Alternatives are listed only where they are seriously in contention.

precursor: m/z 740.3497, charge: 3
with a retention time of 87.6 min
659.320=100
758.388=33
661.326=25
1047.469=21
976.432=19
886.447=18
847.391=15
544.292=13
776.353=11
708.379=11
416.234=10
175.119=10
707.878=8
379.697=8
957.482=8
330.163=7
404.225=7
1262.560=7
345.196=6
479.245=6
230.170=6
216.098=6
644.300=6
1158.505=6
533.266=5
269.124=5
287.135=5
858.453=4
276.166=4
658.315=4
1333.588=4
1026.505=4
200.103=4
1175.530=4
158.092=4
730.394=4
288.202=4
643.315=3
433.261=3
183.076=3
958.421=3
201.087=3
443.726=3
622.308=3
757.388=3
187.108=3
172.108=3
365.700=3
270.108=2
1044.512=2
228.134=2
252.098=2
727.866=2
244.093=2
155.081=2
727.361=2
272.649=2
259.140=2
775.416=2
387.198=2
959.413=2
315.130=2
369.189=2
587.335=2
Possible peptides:
1. (+229.16)-DAQDVQASQAEADQQ(+0.98)QTR 95%
Molecular formula: C85[13C]4H144N27[15N]O38; Calculated mass: 2218.0301 Da; Explained intensity: 83%; Protein: Ribosome-binding protein 1 (RRBP1, Q9P2E9); Protein positions: 971-988; Species: Homo sapiens; Observed mass: 2218.027 Da; Stretches of unproven order: none
Fragment matches: {"y1-NH3": 158.092, "int AQ-CO": 172.108, "y1": 175.119, "int AE-H2O": 183.076, "int AQ": 200.103, "int AE": 201.087, "int SQ": 216.098, "int VQ": 228.134, "tag ion": 230.170, "int QD": 244.093, "y2-NH3": 259.140, "int QAS-H2O": 269.124, "y2": 276.166, "int QAS": 287.135, "int AQD": 315.130, "b1": 345.196, "y3-NH3": 387.198, "y3": 404.225, "b2": 416.234, "y4": 533.266, "b3": 544.292, "y5-H2O": 643.315, "y5-NH3": 644.300, "b4": 659.320, "y5": 661.326, "a5": 730.394, "b5": 758.388, "y6": 776.353, "y7": 847.391, "a6": 858.453, "b6": 886.447, "b7": 957.482, "y8-H2O": 958.421, "y8-NH3": 959.413, "y8": 976.432, "b8-H2O": 1026.505, "b8": 1044.512, "y9": 1047.469, "y10-NH3": 1158.505, "y10": 1175.530, "y11": 1262.560, "y12": 1333.588}

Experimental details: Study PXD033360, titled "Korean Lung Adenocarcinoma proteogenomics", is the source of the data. The origin of the sample is Homo sapiens. Conditions of this sample: material: lung tissue; clinical group: never-smoker lung adenocarcinoma without EGFR or ALK alteration; extract: tryptic peptides, high-pH reversed-phase fraction, global proteome; fraction: 10. The protease used was trypsin. Instrument: Q Exactive (fragmentation by HCD).